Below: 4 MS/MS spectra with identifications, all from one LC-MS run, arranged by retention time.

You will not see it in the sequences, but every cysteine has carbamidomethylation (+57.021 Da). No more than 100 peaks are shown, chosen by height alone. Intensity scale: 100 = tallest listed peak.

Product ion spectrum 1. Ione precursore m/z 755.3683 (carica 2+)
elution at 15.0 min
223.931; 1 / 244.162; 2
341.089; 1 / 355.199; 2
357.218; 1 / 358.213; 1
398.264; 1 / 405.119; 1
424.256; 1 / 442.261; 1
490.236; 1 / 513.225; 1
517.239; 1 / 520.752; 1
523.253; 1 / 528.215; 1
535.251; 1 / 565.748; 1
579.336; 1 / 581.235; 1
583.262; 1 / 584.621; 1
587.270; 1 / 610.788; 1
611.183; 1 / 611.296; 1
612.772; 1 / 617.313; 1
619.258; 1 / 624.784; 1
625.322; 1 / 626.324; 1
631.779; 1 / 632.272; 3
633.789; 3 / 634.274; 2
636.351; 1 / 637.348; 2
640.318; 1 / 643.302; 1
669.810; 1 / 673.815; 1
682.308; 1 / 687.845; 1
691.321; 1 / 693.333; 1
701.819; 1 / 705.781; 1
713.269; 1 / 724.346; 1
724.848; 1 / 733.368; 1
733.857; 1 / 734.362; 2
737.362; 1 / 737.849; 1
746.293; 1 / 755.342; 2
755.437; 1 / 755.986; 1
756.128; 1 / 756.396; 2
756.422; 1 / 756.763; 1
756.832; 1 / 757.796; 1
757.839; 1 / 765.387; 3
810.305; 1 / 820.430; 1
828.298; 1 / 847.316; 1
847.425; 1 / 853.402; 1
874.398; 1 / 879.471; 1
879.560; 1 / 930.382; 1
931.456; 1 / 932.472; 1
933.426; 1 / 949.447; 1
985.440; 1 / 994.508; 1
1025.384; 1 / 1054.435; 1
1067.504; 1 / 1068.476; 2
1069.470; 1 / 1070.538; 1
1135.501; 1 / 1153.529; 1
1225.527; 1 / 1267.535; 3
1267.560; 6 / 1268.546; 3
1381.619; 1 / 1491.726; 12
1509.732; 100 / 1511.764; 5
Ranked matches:
1. KIDCDLEGHPTPK	0.90
Fragment ions: 244.162 [y2]; 357.218 [b3]; 424.256 [y4-H2O]; 442.261 [y4]; 517.239 [b4]; 583.262 [b10(2+)]; 624.784 [b11-H2O(2+)]; 632.272 [b5]; 633.789 [b11(2+)]; 636.351 [y6]; 673.815 [b12-NH3(2+)]; 682.308 [b12(2+)]; 691.321 [y12(2+)]; 765.387 [y7]; 874.398 [b7]; 1068.476 [b9]; 1069.470 [b9 M+1]; 1135.501 [y10-H2O]; 1153.529 [y10]; 1268.546 [y11]; 1381.619 [y12]; 1509.732 [precursor]

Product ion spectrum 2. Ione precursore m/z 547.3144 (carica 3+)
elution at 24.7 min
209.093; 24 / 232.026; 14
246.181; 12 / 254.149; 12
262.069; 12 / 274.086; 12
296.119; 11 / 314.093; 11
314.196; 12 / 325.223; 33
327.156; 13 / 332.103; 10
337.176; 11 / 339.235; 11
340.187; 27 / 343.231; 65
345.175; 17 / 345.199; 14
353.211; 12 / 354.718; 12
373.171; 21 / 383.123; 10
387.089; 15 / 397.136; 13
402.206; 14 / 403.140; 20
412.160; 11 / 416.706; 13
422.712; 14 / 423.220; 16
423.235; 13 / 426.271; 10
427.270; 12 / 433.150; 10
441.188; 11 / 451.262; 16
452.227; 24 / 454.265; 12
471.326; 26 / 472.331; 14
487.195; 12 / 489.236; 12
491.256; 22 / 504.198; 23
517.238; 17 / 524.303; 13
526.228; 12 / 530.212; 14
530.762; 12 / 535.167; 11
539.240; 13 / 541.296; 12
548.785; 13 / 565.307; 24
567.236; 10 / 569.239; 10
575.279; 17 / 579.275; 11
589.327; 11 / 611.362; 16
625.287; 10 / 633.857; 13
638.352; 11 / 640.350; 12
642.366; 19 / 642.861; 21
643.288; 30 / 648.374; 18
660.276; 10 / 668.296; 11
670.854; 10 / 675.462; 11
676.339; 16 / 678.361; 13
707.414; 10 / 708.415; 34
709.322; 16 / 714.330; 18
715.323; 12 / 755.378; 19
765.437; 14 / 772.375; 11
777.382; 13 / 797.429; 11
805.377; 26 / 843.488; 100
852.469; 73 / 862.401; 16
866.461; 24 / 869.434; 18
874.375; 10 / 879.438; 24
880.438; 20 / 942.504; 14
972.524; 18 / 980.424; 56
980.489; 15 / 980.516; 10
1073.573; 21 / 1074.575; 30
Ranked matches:
1. LDKPITESDAVKPVK	0.99
Fragment ions: 246.181 [y2]; 325.223 [y3-H2O]; 339.235 [internal KPI]; 340.187 [b3-NH3]; 343.231 [y3]; 373.171 [internal SDAV]; 403.140 [internal ESDA]; 426.271 [a4]; 454.265 [b4]; 471.326 [y4]; 472.331 [y4 M+1]; 491.256 [b9-H2O(2+)]; 541.296 [precursor-H2O(3+)]; 633.857 [y12-NH3(2+)]; 640.350 [b12-H2O(2+)]; 642.366 [y12(2+)]; 643.288 [internal PITESD]; 797.429 [b7]; 843.488 [y8]; 866.461 [b8-H2O]; 972.524 [y9]; 1073.573 [y10]

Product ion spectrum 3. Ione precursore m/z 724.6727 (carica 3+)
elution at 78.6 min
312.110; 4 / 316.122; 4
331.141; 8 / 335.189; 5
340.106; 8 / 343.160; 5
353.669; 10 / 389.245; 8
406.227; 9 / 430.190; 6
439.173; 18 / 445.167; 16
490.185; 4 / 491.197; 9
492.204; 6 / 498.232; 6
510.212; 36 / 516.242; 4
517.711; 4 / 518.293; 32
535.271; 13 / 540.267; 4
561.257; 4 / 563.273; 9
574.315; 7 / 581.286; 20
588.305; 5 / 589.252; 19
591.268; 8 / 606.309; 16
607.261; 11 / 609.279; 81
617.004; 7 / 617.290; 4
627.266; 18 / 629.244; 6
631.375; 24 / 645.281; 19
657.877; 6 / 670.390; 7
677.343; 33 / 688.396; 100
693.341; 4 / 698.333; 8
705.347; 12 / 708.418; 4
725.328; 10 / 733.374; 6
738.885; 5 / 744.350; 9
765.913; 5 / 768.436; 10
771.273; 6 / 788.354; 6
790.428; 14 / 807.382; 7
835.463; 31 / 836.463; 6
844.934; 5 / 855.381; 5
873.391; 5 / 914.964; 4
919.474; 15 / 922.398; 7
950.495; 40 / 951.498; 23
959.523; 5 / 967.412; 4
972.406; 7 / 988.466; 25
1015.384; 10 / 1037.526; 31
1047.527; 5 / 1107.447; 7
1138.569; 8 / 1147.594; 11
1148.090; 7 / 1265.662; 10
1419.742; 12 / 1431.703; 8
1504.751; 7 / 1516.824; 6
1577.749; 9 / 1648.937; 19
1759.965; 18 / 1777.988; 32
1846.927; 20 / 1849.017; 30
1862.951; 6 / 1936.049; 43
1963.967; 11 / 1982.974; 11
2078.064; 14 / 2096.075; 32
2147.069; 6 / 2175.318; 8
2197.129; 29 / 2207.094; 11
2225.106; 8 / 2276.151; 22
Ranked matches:
1. TVNSNEVEDFSDFGIETIR	0.99
Fragment ions: 316.122 [internal NSN]; 343.160 [internal NEV]; 389.245 [y3]; 430.190 [internal SNEV]; 445.167 [internal NSNE]; 498.232 [b5-H2O]; 516.242 [b5]; 518.293 [y4]; 617.290 [a6]; 627.266 [b6-H2O]; 631.375 [y5]; 645.281 [b6]; 670.390 [y6-H2O]; 688.396 [y6]; 744.350 [b7]; 835.463 [y7]; 836.463 [y7 M+1]; 855.381 [b8-H2O]; 873.391 [b8]; 950.495 [y8]; 951.498 [y8 M+1]; 1037.526 [y9]

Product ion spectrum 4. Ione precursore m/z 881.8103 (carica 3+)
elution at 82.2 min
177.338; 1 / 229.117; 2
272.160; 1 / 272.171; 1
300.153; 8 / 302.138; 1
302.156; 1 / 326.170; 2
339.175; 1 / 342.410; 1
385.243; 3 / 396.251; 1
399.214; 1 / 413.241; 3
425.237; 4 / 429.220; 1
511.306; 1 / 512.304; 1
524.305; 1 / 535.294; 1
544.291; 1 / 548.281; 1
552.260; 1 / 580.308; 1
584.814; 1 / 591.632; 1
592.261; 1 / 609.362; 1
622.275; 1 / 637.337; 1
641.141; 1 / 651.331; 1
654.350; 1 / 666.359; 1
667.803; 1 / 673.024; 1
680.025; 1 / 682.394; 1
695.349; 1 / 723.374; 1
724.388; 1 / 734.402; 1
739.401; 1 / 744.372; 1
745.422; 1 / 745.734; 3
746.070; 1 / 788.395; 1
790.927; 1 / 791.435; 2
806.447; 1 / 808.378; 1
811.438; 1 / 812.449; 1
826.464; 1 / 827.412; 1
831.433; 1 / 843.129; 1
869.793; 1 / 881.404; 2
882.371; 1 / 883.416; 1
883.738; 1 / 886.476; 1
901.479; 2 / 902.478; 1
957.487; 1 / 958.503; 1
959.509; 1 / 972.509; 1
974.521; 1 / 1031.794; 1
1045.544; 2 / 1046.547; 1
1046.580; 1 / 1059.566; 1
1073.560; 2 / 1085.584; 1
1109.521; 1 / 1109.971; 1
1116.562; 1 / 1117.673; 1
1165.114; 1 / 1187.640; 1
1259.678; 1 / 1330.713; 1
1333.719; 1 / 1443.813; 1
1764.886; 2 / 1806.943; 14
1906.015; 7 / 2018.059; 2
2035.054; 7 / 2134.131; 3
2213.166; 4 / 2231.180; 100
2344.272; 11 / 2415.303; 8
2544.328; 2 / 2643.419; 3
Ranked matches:
1. VEALPVEVPEHIATLSFETHAVVR	0.99
Fragment ions: 229.117 [b2]; 272.160 [a3]; 300.153 [b3]; 326.170 [internal PVE]; 385.243 [a4]; 413.241 [b4]; 425.237 [internal PVEV]; 548.281 [internal PEHIA]; 609.362 [b6]; 651.331 [internal PVEVPE]; 682.394 [y6]; 734.402 [b14-H2O(2+)]; 790.927 [y14(2+)]; 791.435 [y14(2+) M+1]; 811.438 [y7]; 958.503 [y8]; 959.509 [y8 M+1]; 972.509 [b18-H2O(2+)]; 1045.544 [y9]; 1046.547 [y9 M+1]; 1259.678 [y11]; 1330.713 [y12]; 1443.813 [y13]; 1806.943 [y16]; 1906.015 [y17]; 2018.059 [y18-NH3]; 2035.054 [y18]; 2134.131 [y19]; 2213.166 [y20-H2O]; 2231.180 [y20]; 2344.272 [y21]; 2415.303 [y22]; 2544.328 [y23]; 2643.419 [precursor]

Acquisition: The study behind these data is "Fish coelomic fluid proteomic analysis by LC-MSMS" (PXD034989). Digestion was done with trypsin. MS used: timsTOF Pro.